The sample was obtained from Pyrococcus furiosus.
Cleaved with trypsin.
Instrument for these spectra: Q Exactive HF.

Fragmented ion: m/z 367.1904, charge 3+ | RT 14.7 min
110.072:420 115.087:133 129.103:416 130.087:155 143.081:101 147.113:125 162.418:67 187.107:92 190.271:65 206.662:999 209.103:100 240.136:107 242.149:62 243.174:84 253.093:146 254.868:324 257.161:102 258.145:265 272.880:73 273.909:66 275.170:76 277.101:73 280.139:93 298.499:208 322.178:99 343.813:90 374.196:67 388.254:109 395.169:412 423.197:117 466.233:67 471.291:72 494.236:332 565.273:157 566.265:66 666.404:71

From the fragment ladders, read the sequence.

The precursor sits at m/z 367.1904 with charge 3+, so the neutral mass is 1098.549 Da.

Take water plus a proton (19.018) as the start and read the y series from the C-terminus:
y1 147.113: +128.095 = K
y2 275.170: +128.057 = Q
y3 388.254: +113.084 = L/I
Whole peptide (MH+) minus the last y ion: 711.30 = a gap (residues unknown)

b series, N-terminal end first, starting from the mass of a proton (1.007):
b2 143.081: +142.074 = perhaps A + A
b3 280.139: +137.058 = H
b4 395.169: +115.030 = D
b5 494.236: +99.067 = V
b6 565.273: +71.037 = A

Across the two ladders, b 565.273 to the complement of y 388.254: 147.04 = M(+15.99)

Putting the steps together: <gap 142.074>HDVAM(+15.99)LQK. This is not a full sequence. Leu and Ile weigh the same, so both are written L.

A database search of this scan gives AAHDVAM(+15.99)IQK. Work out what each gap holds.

The gap of 142.074 is AA, calculated 142.074.
Whole peptide: calculated 1098.549 Da, measured 1098.549.

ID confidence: 0.99
Labelled peaks: 110.072 -> immonium H, 129.103 -> y1-H2O, 395.169 -> b4, 494.236 -> b5, 258.145 -> y2-NH3, 565.273 -> b6, 130.087 -> y1-NH3, 115.087 -> a2, 147.113 -> y1, 423.197 -> internal AHDV, 388.254 -> y3, 257.161 -> y2-H2O, 143.081 -> b2, 280.139 -> b3, 275.170 -> y2, 471.291 -> y4-CH4SO